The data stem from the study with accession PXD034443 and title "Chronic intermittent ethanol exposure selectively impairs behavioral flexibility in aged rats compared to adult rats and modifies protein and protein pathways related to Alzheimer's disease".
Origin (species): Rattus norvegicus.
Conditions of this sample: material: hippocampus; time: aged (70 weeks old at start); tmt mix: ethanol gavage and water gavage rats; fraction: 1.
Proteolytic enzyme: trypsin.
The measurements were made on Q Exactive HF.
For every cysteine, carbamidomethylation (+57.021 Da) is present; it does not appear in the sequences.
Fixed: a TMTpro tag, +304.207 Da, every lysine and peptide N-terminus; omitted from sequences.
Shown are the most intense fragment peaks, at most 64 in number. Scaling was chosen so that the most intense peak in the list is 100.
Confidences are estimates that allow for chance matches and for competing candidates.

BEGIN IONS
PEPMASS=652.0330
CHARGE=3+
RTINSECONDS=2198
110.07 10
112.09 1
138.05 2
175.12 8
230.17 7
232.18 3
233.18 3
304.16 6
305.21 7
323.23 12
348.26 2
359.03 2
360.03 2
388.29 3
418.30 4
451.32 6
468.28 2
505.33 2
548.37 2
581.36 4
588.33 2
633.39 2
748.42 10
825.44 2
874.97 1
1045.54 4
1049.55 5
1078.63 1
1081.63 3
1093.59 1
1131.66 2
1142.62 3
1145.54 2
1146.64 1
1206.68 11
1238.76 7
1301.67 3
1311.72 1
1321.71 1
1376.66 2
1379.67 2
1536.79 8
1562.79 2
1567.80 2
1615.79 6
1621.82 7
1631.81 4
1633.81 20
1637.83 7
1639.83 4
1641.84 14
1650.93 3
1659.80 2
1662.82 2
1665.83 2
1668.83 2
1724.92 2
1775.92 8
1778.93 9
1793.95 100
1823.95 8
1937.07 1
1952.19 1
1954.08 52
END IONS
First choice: LSQDINKNEER
Conf.: 0.90
PTMs: only the fixed ones; Elemental formula: C70[13C]14H142N20[15N]4O28; Precursor mass error: -0.2 ppm; Share of listed intensity explained: 28%; Bonds covered: 7 of 10; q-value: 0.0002; Protein's organism: Rattus norvegicus; Stretches of unproven order: N6-E9
Explained peaks: y1 175.12, y2 304.16, y6 1093.59, y7 1206.68, y8 1321.71, y10 1536.79, b1 418.30, b2 505.33, b3 633.39, b4 748.42, b9 1650.93, precursor 1954.08, immonium R-NH3 112.09, tag ion 305.21